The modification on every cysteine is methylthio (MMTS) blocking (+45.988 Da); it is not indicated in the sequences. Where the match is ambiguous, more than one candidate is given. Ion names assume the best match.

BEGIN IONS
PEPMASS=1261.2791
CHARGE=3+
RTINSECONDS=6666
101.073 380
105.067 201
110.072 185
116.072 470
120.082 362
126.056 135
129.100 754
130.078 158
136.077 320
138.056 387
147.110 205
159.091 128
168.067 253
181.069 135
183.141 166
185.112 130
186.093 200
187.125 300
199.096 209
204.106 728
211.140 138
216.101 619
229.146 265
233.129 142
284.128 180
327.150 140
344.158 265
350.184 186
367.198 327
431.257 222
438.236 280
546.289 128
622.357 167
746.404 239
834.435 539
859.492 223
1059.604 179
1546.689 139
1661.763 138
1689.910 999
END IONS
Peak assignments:
  367.198 y3+ +YGK
  438.236 y4+ +A
  622.357 y6+ +AL
  834.435 y8+ +PD
  216.101 b2+ +SQ
  344.158 b3+ +Q
  110.072 immonium H
  120.082 immonium F
  136.077 immonium Y
Possible sequences:
- SQQPIYLKDEVVNNHDELMSNFFAQPDALAYGK, probability 0.60
Measured neutral mass: 3780.815 Da

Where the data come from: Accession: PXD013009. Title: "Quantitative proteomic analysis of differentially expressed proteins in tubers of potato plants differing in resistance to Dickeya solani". Derived from Solanum tuberosum. Conditions of this sample: material: tuber tissue. Protein cleavage by trypsin. Acquisition instrument: Q Exactive.